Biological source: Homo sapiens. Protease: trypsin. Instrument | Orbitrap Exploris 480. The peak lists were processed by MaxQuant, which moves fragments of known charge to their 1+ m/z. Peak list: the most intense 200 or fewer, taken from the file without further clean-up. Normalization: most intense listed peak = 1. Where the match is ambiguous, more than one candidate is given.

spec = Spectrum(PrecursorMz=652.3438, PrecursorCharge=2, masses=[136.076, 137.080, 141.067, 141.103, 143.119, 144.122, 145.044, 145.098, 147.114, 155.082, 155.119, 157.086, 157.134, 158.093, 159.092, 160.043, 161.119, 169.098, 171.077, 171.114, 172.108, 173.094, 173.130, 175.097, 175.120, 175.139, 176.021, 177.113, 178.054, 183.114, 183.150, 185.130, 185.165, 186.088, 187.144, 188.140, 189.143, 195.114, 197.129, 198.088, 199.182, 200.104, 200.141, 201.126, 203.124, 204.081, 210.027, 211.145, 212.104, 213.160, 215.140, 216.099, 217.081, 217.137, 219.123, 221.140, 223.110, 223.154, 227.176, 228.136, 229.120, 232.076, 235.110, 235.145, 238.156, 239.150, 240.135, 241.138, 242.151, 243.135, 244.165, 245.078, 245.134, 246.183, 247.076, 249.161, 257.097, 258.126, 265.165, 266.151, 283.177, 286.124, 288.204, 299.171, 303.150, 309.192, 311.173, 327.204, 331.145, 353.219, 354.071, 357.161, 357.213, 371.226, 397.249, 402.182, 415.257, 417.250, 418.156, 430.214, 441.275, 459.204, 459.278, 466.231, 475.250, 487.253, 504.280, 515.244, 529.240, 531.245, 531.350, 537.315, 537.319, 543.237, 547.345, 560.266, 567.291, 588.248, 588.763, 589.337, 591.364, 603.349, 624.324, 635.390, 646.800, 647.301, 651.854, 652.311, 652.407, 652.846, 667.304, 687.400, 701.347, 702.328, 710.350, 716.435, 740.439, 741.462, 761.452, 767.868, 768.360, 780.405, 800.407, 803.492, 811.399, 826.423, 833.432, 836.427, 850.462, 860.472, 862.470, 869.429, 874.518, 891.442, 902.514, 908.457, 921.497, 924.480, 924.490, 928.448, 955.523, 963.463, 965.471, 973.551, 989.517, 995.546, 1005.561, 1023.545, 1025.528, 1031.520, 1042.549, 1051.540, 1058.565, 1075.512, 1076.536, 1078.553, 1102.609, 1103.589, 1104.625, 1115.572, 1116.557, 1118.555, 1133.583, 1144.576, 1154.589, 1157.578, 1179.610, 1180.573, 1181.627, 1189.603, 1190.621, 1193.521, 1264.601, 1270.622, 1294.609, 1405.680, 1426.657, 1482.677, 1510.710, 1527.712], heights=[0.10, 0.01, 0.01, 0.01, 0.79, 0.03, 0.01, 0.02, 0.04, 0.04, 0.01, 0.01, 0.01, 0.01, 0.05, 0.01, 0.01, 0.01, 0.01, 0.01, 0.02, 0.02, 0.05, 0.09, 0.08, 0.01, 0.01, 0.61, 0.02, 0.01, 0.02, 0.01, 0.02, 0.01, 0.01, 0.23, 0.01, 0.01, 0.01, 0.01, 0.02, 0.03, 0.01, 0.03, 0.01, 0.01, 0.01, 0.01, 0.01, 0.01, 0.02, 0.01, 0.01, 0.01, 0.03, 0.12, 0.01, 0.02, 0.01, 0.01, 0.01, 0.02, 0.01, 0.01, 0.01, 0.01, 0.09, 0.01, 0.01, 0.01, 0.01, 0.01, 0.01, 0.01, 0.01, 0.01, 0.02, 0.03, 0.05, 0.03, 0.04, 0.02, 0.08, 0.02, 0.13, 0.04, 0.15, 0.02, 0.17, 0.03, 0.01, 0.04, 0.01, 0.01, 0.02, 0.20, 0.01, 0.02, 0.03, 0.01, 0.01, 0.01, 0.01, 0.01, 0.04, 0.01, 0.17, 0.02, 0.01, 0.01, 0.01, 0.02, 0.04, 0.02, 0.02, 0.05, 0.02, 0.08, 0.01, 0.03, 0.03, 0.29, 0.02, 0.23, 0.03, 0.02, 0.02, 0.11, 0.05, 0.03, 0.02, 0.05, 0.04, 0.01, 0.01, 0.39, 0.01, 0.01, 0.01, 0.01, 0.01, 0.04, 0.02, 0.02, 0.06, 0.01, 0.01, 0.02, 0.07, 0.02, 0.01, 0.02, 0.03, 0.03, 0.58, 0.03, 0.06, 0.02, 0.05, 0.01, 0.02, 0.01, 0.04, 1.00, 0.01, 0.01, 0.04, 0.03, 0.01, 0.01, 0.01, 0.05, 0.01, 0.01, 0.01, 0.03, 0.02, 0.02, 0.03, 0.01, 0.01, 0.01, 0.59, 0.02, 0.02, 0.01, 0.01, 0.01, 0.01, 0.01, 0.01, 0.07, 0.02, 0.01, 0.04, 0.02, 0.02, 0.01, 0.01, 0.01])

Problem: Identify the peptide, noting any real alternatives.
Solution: (+57.02)-LC(+57.02)AWLVSELR
Chance of being right: 85%
Next best: other 15%

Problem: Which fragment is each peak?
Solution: y_8 = 973.55, a_1 = 143.12, y_9 = 1133.58, y_7 = 902.51, y_6 = 716.44, y_5 = 603.35, b_3 = 402.18, y_4 = 504.28, b_2 = 331.15, a_2 = 303.15, y_2 = 288.20, y_1 = 175.12, immonium W = 159.09, b_5 = 701.35, a_1 isotope = 144.12, AW internal = 258.13, C(+57.02)AW internal = 418.16, EL-CO internal = 215.14, C(+57.02)A internal = 232.08, y_3 = 417.25, y_9++ = 567.29, LV-CO internal = 185.17, C(+57.02)AWL internal = 531.25, EL internal = 243.14, C(+57.02)A-CO internal = 204.08, y_9-NH3 = 1116.56, LV internal = 213.16, y_1-NH3 = 158.09, y_4-NH3 = 487.25, b_1 = 171.11, y_9-H2O = 1115.57, SE internal = 217.08

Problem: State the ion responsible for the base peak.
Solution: Identity of m/z 973.551: y_8 - the last 8 residues (AWLVSELR), charge 1+.

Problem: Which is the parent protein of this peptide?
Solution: Protein FAM98A (FAM98A, Q8NCA5), residues 45 to 54.

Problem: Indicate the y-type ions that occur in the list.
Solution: y1, y2, y3, y4, y5, y6, y7, y8 and y9.

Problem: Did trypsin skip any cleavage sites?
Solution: Missed cleavages: none.